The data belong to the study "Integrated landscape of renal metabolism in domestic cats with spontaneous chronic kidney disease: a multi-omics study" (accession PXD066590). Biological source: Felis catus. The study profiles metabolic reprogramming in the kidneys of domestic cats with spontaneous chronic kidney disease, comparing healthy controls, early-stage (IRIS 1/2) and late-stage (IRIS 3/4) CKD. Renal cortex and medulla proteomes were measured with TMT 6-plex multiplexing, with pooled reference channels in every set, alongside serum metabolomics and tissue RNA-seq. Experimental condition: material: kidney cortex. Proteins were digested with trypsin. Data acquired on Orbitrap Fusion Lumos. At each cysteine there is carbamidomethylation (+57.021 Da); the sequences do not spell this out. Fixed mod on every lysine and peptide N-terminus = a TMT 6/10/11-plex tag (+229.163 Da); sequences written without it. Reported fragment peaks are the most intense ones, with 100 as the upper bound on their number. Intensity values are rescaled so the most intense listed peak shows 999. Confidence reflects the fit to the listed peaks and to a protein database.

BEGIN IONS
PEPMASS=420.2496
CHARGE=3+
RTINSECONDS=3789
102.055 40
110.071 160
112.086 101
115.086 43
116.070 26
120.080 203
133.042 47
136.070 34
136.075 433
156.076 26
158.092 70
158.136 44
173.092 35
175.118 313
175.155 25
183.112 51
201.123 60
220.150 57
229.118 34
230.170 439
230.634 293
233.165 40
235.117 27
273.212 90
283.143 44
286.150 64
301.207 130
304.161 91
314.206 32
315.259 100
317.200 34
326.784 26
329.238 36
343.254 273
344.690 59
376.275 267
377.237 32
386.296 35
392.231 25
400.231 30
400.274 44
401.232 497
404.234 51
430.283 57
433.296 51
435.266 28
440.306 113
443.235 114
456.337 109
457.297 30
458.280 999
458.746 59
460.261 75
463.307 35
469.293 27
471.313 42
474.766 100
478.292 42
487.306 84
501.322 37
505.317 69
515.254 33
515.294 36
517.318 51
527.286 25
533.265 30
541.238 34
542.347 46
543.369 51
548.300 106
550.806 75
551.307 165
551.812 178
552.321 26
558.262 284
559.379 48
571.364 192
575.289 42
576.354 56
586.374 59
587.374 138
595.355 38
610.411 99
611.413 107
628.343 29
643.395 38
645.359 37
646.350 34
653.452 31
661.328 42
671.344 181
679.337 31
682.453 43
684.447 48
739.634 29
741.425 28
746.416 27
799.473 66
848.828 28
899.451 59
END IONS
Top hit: LDILDRER
Reliability: 99%
Alternative assignments: none close
Mods: only the fixed ones; Chemical formula: C51[13C]4H96N15[15N]O17; Calculated mass: 1257.7244 Da; Mass error: +2.0 ppm; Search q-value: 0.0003; Taxon: Felis catus; Observed mass: 1257.727 Da; Order not fixed by the main ion series: none
Peak annotations:
175.118,y1+
304.161,y2+
460.261,y3+
230.634,y3++
575.289,y4+
344.690,y5++
401.232,y6++
458.746,y7++
343.254,b1+
458.280,b2+
571.364,b3+
684.447,b4+
799.473,b5+
478.292,b6++
158.092,y1-NH3+
286.150,y2-H2O+
443.235,y3-NH3+
558.262,y4-NH3+
671.344,y5-NH3+
899.451,y7-NH3+
315.259,a1+
430.283,a2+
543.369,a3+
201.123,int DI-CO
229.118,int DI
102.055,imm E
112.086,imm R-NH3
230.170,whole tag